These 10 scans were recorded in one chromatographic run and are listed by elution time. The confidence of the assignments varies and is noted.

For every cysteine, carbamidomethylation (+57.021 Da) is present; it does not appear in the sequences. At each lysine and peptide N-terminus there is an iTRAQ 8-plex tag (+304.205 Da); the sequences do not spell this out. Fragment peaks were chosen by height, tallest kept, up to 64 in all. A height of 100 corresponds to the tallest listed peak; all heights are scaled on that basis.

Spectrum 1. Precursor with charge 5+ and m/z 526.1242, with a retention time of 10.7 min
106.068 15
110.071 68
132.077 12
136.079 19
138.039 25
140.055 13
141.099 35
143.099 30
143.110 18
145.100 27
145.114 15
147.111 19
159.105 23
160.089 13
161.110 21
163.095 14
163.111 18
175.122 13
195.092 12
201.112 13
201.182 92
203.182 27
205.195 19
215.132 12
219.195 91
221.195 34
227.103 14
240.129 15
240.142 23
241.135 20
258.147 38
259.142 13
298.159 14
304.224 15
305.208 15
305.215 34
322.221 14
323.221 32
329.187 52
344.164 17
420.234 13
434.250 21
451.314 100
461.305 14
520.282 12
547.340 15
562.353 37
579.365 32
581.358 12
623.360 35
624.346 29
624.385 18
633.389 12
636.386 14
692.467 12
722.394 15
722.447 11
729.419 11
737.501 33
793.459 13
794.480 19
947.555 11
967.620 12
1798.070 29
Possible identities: {"KLTKPEMGHLQK": "probable"}
Modified residues: only the fixed ones; Theoretical neutral mass: 2625.6075 Da; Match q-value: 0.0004; Measured neutral mass: 2625.585 Da
Labelled peaks:
| m/z | ion |
|---|---|
| 110.071 | immonium H |
| 305.208 | whole tag |
| 451.314 | y(1) |
| 579.365 | y(2) |
| 692.467 | b(4)^2 |
| 737.501 | b(1) |
| 1798.070 | b(8) |

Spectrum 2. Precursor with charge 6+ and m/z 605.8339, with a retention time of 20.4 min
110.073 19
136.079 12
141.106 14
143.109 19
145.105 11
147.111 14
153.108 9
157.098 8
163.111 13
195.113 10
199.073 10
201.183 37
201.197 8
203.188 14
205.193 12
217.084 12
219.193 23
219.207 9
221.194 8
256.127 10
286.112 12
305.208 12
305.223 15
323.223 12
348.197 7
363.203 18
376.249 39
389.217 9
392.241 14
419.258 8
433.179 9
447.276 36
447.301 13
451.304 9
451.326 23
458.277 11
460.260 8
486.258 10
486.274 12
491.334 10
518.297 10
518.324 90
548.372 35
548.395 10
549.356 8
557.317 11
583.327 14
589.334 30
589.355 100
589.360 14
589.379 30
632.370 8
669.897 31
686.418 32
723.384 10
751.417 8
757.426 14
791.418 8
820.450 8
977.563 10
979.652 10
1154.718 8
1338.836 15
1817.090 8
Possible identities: {"AAAAPPPPPPPASLFSSESSQPSSSKPK": "probable"}
Modified residues: only the fixed ones; Theoretical neutral mass: 3628.9869 Da; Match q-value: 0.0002; Measured neutral mass: 3628.960 Da
Labelled peaks:
| m/z | ion |
|---|---|
| 363.203 | APPP internal |
| 376.249 | b(1) |
| 389.217 | PPPP internal |
| 451.326 | y(1) |
| 486.274 | PPPPP internal |
| 518.324 | b(3) |
| 548.372 | y(2) |
| 583.327 | PPPPPP internal |
| 589.360 | b(4) |
| 686.418 | b(5) |
| 820.450 | y(18)^3 |
| 977.563 | b(8) |
| 1154.718 | y(5) |
| 1338.836 | y(7) |

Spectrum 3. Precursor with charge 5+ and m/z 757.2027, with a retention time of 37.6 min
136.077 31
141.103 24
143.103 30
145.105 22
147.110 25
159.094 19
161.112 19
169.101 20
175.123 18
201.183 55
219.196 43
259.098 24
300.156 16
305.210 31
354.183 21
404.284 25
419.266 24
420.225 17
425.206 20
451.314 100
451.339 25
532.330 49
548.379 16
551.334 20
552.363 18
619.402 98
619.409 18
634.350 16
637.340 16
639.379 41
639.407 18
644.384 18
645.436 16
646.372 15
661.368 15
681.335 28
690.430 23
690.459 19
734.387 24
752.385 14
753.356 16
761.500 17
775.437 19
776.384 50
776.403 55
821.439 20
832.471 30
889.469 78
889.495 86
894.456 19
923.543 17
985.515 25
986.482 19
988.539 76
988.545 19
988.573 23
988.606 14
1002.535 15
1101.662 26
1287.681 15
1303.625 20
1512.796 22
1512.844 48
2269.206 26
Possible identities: {"NIEDLVLNAGSGGGGAVAVAAPAGGAAAGGAAEAAPAK": "uncertain"}
Measured neutral mass: 3780.977 Da
Labelled peaks:
| m/z | ion |
|---|---|
| 305.210 | whole tag |
| 451.314 | y(1) |
| 532.330 | b(2) |
| 619.409 | y(3) |
| 776.403 | b(4) |
| 821.439 | y(17)^2 |
| 889.495 | b(5) |
| 988.573 | b(6) |
| 1101.662 | b(7) |

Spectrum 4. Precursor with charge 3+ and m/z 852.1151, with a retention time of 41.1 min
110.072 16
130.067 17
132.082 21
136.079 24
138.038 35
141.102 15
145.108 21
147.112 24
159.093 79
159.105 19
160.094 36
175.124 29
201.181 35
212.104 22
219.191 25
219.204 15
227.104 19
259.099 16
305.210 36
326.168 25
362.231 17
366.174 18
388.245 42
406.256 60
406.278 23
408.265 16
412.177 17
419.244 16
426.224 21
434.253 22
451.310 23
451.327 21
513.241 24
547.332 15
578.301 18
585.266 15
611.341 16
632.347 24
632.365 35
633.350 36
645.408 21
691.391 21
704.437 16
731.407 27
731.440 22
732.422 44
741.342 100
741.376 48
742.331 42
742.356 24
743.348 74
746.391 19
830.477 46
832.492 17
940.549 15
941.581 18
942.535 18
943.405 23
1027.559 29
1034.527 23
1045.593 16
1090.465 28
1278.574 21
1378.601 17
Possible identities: {"MHLYNAWLPPPLAAQTAAER": "uncertain", "RAAASLSSHYCVRLSSSAAVR as its M+1 isotope": "outside chance"}
Another sequence also explains some of the peaks.
Measured neutral mass: 2553.323 Da
Labelled peaks (best match):
| m/z | ion |
|---|---|
| 110.072 | immonium H |
| 159.093 | immonium W |
| 305.210 | whole tag |
| 408.265 | a(1) |
| 611.341 | y(12)^2 |
| 746.391 | y(7) |
| 1027.559 | y(10) |
| 1034.527 | b(6) |

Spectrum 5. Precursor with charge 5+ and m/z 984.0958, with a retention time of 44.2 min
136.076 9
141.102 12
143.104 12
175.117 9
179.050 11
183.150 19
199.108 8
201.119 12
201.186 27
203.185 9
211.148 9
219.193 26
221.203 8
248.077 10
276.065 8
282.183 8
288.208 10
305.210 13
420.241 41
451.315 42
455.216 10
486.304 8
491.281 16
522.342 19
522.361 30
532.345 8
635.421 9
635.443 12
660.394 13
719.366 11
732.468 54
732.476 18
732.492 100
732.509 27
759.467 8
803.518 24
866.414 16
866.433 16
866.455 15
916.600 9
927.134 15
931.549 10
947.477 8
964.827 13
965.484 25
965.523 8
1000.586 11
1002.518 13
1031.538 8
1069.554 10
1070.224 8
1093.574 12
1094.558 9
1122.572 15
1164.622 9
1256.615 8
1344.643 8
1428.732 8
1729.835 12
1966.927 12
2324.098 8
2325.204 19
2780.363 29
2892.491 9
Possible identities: {"DAPMFVVGVNEHEYKPELDIISNASCTTNCLAPLAK": "probable"}
Modified residues: only the fixed ones; Theoretical neutral mass: 4915.5326 Da; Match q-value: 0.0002; Measured neutral mass: 4915.443 Da
Labelled peaks:
| m/z | ion |
|---|---|
| 136.076 | immonium Y |
| 305.210 | whole tag |
| 420.241 | b(1) |
| 451.315 | y(1) |
| 491.281 | b(2) |
| 522.361 | y(2) |
| 635.443 | y(3) |
| 719.366 | b(4) |
| 732.492 | y(4) |
| 803.518 | y(5) |
| 866.433 | b(5) |
| 916.600 | y(6) |
| 927.134 | b(19)^3 |
| 947.477 | y(15)-H2O^2 |
| 964.827 | b(20)^3 |
| 965.523 | b(6) |
| 1002.518 | b(21)^3 |
| 1031.538 | b(22)^3 |
| 1069.554 | y(17)^2 |
| 1729.835 | b(13) |
| 2325.204 | b(15) |
| 2892.491 | b(20) |

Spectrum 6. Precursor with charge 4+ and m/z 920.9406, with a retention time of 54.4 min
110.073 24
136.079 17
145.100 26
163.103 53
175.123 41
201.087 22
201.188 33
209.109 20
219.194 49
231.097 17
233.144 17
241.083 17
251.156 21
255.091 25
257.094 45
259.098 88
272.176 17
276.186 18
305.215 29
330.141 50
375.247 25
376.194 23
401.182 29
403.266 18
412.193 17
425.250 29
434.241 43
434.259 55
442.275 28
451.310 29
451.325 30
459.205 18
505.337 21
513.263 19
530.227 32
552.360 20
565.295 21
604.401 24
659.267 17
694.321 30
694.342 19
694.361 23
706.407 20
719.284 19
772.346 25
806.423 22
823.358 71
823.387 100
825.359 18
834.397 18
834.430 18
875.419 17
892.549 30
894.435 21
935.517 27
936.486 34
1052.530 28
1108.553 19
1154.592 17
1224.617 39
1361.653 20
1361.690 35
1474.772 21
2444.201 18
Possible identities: {"EMEEVEGQTEEVIFDHLHATAFQYTPLGR": "probable"}
Modified residues: only the fixed ones; Theoretical neutral mass: 3679.7771 Da; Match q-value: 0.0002; Measured neutral mass: 3679.733 Da
Labelled peaks:
| m/z | ion |
|---|---|
| 110.073 | immonium H |
| 305.215 | whole tag |
| 425.250 | y(4)-NH3 |
| 434.259 | b(1) |
| 442.275 | y(4) |
| 459.205 | TEEV internal |
| 565.295 | b(2) |
| 694.342 | b(3) |
| 806.423 | y(14)^2 |
| 823.387 | b(4) |
| 1224.617 | y(11) |
| 1361.690 | y(12) |
| 1474.772 | y(13) |

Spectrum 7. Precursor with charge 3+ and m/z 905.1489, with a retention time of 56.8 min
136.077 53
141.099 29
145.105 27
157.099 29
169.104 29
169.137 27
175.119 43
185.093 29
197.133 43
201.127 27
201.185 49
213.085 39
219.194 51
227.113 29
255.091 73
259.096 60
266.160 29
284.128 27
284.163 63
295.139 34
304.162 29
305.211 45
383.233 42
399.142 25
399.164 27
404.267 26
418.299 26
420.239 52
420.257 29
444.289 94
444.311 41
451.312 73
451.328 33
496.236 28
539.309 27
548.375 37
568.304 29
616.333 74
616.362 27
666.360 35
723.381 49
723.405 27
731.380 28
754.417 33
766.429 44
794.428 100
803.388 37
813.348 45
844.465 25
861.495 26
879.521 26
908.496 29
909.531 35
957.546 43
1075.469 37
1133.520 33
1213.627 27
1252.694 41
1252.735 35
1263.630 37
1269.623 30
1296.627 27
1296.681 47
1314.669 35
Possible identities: {"RMPTFFETFPVVLIDGDGIVR": "probable"}
Modified residues: only the fixed ones; Theoretical neutral mass: 2712.4616 Da; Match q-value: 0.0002; Measured neutral mass: 2712.425 Da
Labelled peaks:
| m/z | ion |
|---|---|
| 175.119 | y(1) |
| 305.211 | whole tag |
| 444.289 | y(4) |
| 616.333 | y(6) |
| 731.380 | y(7) |
| 844.465 | y(8) |
| 957.546 | y(9) |
| 1213.627 | b(7) |
| 1252.735 | y(12) |
| 1296.681 | b(8)-H2O |
| 1314.669 | b(8) |

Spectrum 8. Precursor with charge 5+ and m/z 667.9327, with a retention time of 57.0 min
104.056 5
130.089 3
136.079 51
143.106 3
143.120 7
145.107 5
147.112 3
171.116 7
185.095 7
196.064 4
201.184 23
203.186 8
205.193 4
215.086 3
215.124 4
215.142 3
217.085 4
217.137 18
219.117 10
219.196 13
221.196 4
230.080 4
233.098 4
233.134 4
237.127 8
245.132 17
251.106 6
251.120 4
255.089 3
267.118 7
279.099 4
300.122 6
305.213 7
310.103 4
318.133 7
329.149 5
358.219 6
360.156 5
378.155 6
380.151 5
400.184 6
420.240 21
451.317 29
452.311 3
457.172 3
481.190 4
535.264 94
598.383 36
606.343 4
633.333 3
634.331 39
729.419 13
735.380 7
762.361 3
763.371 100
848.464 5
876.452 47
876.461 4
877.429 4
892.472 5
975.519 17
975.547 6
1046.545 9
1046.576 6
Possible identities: {"DDVELVAVNDPFITTDYMTYMFK": "probable"}
Modified residues: only the fixed ones; Theoretical neutral mass: 3334.6603 Da; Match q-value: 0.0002; Measured neutral mass: 3334.627 Da
Labelled peaks:
| m/z | ion |
|---|---|
| 104.056 | immonium M |
| 279.099 | DY internal |
| 305.213 | whole tag |
| 360.156 | DPF internal |
| 400.184 | AVND internal |
| 420.240 | b(1) |
| 451.317 | y(1) |
| 481.190 | TTDY internal |
| 535.264 | b(2) |
| 598.383 | y(2) |
| 606.343 | a(3) |
| 634.331 | b(3) |
| 729.419 | y(3) |
| 735.380 | a(4) |
| 763.371 | b(4) |
| 848.464 | a(5) |
| 876.461 | b(5) |
| 892.472 | y(4) |
| 975.519 | b(6) |
| 1046.576 | b(7) |

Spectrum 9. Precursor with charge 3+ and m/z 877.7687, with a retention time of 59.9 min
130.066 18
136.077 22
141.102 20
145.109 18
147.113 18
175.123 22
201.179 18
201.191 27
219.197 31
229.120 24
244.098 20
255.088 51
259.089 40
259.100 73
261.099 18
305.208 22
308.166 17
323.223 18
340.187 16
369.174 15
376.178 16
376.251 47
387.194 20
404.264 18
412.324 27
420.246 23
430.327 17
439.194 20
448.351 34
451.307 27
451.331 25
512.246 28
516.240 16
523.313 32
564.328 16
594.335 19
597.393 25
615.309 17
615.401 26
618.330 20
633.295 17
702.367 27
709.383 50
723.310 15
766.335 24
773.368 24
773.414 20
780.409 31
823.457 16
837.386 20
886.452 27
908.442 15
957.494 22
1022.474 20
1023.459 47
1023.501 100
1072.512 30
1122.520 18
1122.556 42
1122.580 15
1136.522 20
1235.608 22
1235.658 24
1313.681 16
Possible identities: {"AFADAGADVLFIDALASVEEM[+15.9949]R": "probable"}
Modified residues: oxidation on M21; Theoretical neutral mass: 2630.3205 Da; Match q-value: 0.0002; Protein's organism: Arachis hypogaea; Measured neutral mass: 2630.284 Da
Labelled peaks:
| m/z | ion |
|---|---|
| 376.251 | b(1) |
| 516.240 | y(4)-CH4SO |
| 523.313 | b(2) |
| 615.309 | y(5)-CH4SO |
| 709.383 | b(4) |
| 766.335 | y(6) |
| 780.409 | b(5) |
| 837.386 | y(7) |
| 957.494 | y(9)-CH4SO |
| 1023.501 | b(8) |
| 1122.580 | b(9) |
| 1136.522 | y(10) |
| 1235.658 | b(10) |

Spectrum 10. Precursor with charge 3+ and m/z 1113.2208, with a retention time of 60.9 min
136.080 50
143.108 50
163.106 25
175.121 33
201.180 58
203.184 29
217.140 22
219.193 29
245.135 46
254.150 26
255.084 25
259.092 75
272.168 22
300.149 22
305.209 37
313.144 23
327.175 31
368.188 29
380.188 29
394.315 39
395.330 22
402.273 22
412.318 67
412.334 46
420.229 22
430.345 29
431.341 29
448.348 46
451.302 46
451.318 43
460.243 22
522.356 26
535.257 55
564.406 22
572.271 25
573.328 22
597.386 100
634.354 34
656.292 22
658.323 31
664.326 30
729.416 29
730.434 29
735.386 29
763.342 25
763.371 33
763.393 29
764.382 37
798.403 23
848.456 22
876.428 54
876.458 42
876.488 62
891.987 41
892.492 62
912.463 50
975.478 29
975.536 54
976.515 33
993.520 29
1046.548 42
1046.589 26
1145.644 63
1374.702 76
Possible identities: {"DDVELVAVNDPFISTDYM[+15.9949]TYMFK": "probable"}
Modified residues: oxidation on M18; Theoretical neutral mass: 3336.6395 Da; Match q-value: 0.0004; Measured neutral mass: 3336.641 Da
Labelled peaks:
| m/z | ion |
|---|---|
| 305.209 | whole tag |
| 451.318 | y(1) |
| 535.257 | b(2) |
| 729.416 | y(3) |
| 763.371 | b(4) |
| 876.458 | b(5) |
| 892.492 | y(4) |
| 975.536 | b(6) |
| 976.515 | y(5)-NH3 |
| 993.520 | y(5) |
| 1046.548 | b(7) |
| 1145.644 | b(8) |
| 1374.702 | b(10) |

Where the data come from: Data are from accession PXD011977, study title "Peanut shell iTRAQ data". Species: Arachis hypogaea. The sample was digested using trypsin. MS used: TripleTOF 5600.